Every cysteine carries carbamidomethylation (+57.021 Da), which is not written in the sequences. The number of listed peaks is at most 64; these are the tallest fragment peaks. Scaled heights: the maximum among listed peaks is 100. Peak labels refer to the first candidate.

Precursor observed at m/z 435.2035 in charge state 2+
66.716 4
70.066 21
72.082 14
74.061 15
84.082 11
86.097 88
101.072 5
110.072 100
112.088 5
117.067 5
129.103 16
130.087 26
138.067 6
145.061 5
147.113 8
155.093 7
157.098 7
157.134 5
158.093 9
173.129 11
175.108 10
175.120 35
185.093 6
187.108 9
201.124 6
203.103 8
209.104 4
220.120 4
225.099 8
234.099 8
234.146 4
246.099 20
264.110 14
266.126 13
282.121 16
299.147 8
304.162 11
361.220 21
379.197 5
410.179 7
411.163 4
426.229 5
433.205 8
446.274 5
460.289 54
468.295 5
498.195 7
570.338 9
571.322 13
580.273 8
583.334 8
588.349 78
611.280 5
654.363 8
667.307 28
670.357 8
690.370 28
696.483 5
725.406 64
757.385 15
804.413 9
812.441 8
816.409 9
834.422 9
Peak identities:
74.061	a1
112.088	imm(R-NH3)
158.093	y1-NH3
175.108	a2
175.120	y1
185.093	b2-H2O
203.103	b2
304.162	y2
433.205	y3
580.273	y4
667.307	y5
Proposed peptide: TTSFEER
Match confidence: 90%
Modified residues: none
Elemental formula: C36H56N10O15
Monoisotopic mass: 868.3927 Da
Precursor error: -0.2 ppm
Explained intensity: 15%
Cleavages seen: 5 of 6
Protein: Succinate-semialdehyde dehydrogenase (NADP(+)) 1 (gabD1, A0ABY3YVQ3)
Neutral mass: 868.392 Da

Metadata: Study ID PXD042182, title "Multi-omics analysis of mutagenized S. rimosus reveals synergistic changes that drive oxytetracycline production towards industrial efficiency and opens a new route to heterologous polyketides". The biological source of the sample is Streptomyces rimosus subsp. rimosus. Recorded for this sample: material: cells. Protease used: trypsin. Note that the instrument was Q Exactive HF. Where isotope peaks gave a fragment's charge, it was converted to its singly charged m/z.